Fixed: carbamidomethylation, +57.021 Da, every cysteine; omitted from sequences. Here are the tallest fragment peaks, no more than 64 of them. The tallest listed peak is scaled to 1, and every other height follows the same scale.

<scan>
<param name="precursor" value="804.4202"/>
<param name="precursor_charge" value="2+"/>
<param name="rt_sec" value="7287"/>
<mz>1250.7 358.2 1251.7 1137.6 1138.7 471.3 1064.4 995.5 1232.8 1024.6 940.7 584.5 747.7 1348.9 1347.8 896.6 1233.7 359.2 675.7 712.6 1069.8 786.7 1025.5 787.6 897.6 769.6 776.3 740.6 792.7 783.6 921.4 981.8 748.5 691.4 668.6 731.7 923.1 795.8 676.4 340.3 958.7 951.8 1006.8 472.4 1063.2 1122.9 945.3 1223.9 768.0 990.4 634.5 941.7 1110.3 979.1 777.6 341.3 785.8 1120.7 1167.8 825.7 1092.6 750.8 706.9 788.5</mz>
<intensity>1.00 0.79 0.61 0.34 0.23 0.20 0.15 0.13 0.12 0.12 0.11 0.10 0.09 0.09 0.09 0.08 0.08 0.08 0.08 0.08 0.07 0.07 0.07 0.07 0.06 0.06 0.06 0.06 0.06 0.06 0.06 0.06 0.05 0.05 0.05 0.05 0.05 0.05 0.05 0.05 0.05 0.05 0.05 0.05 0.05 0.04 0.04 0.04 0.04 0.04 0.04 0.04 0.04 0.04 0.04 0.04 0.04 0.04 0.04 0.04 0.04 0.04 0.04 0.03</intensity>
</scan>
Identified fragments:
m/z 340.3: y3-H2O
m/z 358.2: y3 or b3-H2O
m/z 471.3: y4
m/z 472.4: y4 iso1
m/z 584.5: y5
m/z 712.6: y6
m/z 783.6: b6
m/z 825.7: y7
m/z 896.6: b7
m/z 940.7: y8
m/z 941.7: y8 iso1
m/z 1024.6: b8
m/z 1025.5: b8 iso1
m/z 1069.8: y9
m/z 1120.7: b9-NH3
m/z 1137.6: b9
m/z 1138.7: b9 iso1
m/z 1232.8: y10
m/z 1250.7: b10
m/z 1251.7: b10 iso1
m/z 1347.8: y11 or b11
Proposed sequence: IFDYEDIQLIPNK
Estimated probability: 99%
Elemental formula: C75H114N16O23; Intensity explained: 64%; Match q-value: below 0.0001; Protein: GMP reductase (guaC, A6QGN9); Position in protein: 3-15; Protein's organism: Staphylococcus aureus; Observed mass: 1606.826 Da; Stretches of unproven order: I1-D3, P11-K13

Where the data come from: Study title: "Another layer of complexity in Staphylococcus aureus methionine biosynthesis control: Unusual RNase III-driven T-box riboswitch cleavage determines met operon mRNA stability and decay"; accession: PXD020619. Biological source: Staphylococcus aureus subsp. aureus str. Newman. Proteolytic enzyme: trypsin. Fragmentation used: CID. Low-resolution MS/MS; allow 0.5 m/z on fragment masses.